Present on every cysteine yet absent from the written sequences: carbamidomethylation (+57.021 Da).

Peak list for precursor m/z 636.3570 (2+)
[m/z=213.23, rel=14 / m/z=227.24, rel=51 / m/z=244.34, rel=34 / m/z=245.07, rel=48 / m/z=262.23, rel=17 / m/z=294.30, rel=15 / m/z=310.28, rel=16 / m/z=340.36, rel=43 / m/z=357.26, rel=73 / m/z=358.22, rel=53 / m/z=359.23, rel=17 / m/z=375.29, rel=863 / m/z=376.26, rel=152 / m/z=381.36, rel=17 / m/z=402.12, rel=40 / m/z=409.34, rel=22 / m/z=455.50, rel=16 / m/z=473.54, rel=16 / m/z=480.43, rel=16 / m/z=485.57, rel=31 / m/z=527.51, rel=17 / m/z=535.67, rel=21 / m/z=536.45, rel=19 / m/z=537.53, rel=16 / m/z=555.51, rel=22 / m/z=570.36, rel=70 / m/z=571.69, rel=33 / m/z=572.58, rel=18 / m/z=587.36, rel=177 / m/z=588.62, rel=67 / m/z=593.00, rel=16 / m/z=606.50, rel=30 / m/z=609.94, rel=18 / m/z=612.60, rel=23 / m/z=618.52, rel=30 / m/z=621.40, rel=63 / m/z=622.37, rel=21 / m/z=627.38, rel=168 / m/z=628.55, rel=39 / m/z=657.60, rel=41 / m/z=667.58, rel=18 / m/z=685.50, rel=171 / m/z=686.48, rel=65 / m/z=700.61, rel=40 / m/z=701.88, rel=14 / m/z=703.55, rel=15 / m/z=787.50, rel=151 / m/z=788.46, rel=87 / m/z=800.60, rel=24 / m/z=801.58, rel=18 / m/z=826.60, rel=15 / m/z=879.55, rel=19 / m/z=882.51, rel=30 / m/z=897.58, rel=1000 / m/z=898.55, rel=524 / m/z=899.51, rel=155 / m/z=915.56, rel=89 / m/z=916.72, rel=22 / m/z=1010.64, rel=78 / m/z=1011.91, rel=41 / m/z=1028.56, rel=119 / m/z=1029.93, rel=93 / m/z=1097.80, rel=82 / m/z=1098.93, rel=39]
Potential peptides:
  SRIQSLPDLSR: 0.99
Elemental formula: C53H94N18O18
Calculated mass: 1270.6993 Da
Share of listed intensity explained: 73%
Bonds covered: 8 of 10
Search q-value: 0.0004
From protein: Regulation of nuclear pre-mRNA domain-containing protein 1A (RPRD1A, Q96P16)
Species: Homo sapiens
Stretches of unproven order: S1-R2, P7-D8
Fragment annotation: b2-NH3+ (227.24), y2+ (262.23), b3-NH3+ (340.36), y3+ (375.29), y3+ isotope (376.26), y5-NH3+ (570.36), y5+ (587.36), prec-H2O++ (627.38), b6+ (685.50), b6+ isotope (686.48), y6+ (700.61), y7+ (787.50), y7+ isotope (788.46), b8-H2O+ (879.55), b8+ (897.58), b8+ isotope (898.55), y8+ (915.56), y8+ isotope (916.72), y9+ (1028.56), b10+ (1097.80), b10+ isotope (1098.93)

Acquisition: The origin of the sample is Homo sapiens. Conditions of this sample: strain: HEK293T; material: nucleosome/chromatin fraction; extract: affinity purification. Proteolytic enzyme: trypsin. Fragment m/z values are accurate only to about 0.5.